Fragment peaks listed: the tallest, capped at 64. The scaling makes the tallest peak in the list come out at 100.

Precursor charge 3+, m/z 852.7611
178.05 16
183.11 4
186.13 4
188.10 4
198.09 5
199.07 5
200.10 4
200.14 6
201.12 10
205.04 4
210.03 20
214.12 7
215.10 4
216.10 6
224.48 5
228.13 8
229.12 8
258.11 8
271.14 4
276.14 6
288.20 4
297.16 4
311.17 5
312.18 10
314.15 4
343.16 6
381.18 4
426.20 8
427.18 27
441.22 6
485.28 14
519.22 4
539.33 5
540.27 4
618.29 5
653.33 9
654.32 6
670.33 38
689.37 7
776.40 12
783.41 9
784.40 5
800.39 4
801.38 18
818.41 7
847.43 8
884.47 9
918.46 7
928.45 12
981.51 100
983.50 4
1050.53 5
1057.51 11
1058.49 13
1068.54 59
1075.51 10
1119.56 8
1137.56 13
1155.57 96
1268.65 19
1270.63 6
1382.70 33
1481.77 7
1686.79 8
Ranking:
- QSLDLNFQEVNLSSPTLTQEHR (prob. 99%)
Modified residues: none; Mass error: -0.0 ppm; Cleavages seen: 13 of 21; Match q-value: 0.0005; Observed mass: 2555.261 Da; Order not shown by the fragments: Q1-S2, L3-F7, Q8-E9, T18-Q19, H21-R22
Assigned peaks: 312.18 -> y_2 | 441.22 -> y_3 | 670.33 -> y_5 | 783.41 -> y_6 | 884.47 -> y_7 | 981.51 -> y_8 | 1068.54 -> y_9 | 1155.57 -> y_10 | 1268.65 -> y_11 | 1382.70 -> y_12 | 1481.77 -> y_13 | 216.10 -> b_2 | 818.41 -> b_7 | 1075.51 -> b_9 | 276.14 -> y_4-H2O^2+ | 1050.53 -> y_9-H2O | 1137.56 -> y_10-H2O | 198.09 -> b_2-H2O | 199.07 -> b_2-NH3 | 311.17 -> b_3-H2O | 426.20 -> b_4-H2O | 427.18 -> b_4-NH3 | 540.27 -> b_5-NH3 | 653.33 -> b_6-H2O | 654.32 -> b_6-NH3 | 800.39 -> b_7-H2O | 801.38 -> b_7-NH3 | 928.45 -> b_8-H2O | 1057.51 -> b_9-H2O | 1058.49 -> b_9-NH3 | 188.10 -> a_2 | 183.11 -> int. SL-H2O | 186.13 -> int. VN-CO | 200.14 -> int. LN-CO | 201.12 -> int. SL | 214.12 -> int. VN | 228.13 -> int. LN | 229.12 -> int. LD | 258.11 -> int. QE | 343.16 -> int. DLN | 519.22 -> int. NFQE

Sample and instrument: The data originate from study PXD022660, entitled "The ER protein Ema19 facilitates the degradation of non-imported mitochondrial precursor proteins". Species listed for the study: Chlamydomonas reinhardtii and Saccharomyces cerevisiae. The study asks how the ER membrane protein Ema19 affects the fate of mitochondrial precursor proteins that fail to be imported in yeast. Sample details: material: cell lysate; medium: full medium with 2% glucose; extract: GFP-Trap co-immunoprecipitation, on-bead tryptic digest. Peptides were generated by digestion with trypsin. What were the spectra measured on? Q Exactive HF. Where isotope peaks gave a fragment's charge, it was converted to its singly charged m/z.